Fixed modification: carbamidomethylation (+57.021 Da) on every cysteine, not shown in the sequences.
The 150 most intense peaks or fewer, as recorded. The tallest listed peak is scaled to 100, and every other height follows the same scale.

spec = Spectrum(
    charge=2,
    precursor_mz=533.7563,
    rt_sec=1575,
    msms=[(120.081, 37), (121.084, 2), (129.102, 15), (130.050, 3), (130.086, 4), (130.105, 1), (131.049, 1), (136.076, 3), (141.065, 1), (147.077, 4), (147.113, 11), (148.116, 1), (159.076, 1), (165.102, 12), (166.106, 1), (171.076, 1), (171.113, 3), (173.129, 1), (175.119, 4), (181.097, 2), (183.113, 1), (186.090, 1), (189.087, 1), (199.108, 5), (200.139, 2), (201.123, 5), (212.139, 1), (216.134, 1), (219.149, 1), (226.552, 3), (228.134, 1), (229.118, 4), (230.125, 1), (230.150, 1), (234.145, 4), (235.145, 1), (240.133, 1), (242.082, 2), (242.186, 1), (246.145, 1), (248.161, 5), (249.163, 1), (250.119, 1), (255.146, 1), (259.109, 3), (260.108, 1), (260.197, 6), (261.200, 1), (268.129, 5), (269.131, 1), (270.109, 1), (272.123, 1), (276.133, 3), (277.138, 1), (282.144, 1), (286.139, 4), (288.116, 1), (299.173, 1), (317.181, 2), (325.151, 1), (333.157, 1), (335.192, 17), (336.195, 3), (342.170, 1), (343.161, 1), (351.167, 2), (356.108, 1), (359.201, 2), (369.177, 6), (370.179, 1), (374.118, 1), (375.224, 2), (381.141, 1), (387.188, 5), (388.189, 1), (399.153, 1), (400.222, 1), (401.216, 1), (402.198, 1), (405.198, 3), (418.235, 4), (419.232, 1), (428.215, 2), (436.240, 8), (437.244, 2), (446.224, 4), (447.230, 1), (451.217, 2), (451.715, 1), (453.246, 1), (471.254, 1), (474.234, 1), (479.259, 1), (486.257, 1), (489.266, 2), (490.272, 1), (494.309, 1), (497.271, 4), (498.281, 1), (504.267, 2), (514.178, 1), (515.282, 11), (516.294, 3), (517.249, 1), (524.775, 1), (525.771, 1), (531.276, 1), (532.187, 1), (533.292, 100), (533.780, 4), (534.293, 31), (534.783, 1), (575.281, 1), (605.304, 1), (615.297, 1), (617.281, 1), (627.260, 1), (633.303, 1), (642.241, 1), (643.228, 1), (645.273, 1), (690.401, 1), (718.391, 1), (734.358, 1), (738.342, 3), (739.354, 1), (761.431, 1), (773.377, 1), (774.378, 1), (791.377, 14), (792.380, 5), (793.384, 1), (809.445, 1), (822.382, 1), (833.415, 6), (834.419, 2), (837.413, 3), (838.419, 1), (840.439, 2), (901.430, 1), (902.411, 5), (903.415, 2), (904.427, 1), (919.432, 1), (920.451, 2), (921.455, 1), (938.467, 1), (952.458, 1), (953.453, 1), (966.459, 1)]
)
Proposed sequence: FQGTEEDLK 99%
Mods: none
Formula: C46H71N11O18
Calculated mass: 1065.4979 Da
Precursor error: +0.2 ppm
Explained intensity: 27%
Backbone bonds with an ion: 8 of 8
Source protein: NADH:ubiquinone oxidoreductase, NADH-binding (51 kD) subunit (Ferpe_1116, H9UCH4)
Organism: Fervidobacterium pennivorans
Neutral mass: 1065.498 Da
Stretches of unproven order: none
Labelled peaks:
y1	147.113
y2	260.197
y3	375.224
y4	504.267
y5	633.303
y6	734.358
y7	791.377
y8	919.432
b2	276.133
b3	333.157
y1-H2O	129.102
y1-NH3	130.086
y2-H2O	242.186
y4-H2O	486.257
y5-H2O	615.297
y7-H2O	773.377
y7-H2O 2+	387.188
y8-H2O	901.430
y8-NH3	902.411
y8-H2O 2+	451.217
b2-NH3	259.109
internal-EED-H2O	356.108
internal-EED	374.118
imm(F)	120.081
imm(F) iso1	121.084
y1-H2O iso1	130.105
y1 iso1	148.116
y2 iso1	261.200
b2 iso1	277.138
y8-H2O 2+ iso1	451.715
y7-H2O iso1	774.378
y7 iso1	792.380
y7 iso2	793.384
y8-NH3 iso1	903.415

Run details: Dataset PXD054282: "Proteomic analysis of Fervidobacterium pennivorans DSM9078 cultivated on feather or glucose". Biological source: Fervidobacterium pennivorans DSM 9078. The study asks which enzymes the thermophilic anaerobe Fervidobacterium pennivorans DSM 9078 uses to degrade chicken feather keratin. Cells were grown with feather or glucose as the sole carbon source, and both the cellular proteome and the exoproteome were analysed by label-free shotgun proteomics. Proteins were extracted by bead-beating, briefly run into SDS-PAGE as a single band, alkylated and digested with trypsin. Peptides were analysed on an Orbitrap Exploris 480 in data-dependent mode and quantified by spectral counting. The sample: strain: DSM 9078; genome: CP003260. The sample was digested using trypsin. Measurements were performed with Orbitrap Exploris 480 as the instrument.